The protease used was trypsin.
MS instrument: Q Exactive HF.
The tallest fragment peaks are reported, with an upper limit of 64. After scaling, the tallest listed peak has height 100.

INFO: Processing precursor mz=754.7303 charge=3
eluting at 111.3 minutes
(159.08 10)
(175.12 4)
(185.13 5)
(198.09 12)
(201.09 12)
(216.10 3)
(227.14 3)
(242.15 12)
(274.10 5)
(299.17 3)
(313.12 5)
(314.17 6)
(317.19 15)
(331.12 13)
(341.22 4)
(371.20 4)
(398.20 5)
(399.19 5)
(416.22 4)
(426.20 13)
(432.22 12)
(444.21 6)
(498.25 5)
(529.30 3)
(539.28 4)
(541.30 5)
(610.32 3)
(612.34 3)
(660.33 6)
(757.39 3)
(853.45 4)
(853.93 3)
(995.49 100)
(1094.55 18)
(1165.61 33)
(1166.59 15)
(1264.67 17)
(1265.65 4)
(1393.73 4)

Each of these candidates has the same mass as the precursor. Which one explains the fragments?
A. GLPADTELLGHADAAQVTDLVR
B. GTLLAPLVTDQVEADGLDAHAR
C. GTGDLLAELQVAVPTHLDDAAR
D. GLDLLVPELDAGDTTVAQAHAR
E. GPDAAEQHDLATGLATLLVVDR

Pick C, GTGDLLAELQVAVPTHLDDAAR.

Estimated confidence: 99%
Ions assigned:
ion	m/z
b2	159.08
y1	175.12
internal LA	185.13
b3-H2O	198.09
internal AE	201.09
b3	216.10
internal LQ	242.15
internal TGD	274.10
internal QVA	299.17
b4-H2O	313.12
internal LAE	314.17
y3	317.19
b4	331.12
internal LQV	341.22
internal ELQ	371.20
y7^2	399.19
a5	416.22
b5-H2O	426.20
y4	432.22
b5	444.21
y9^2	498.25
b6-H2O	539.28
b7-H2O	610.32
y6	660.33
y16^2	853.45
y9	995.49
y10	1094.55
y11	1165.61
y12	1264.67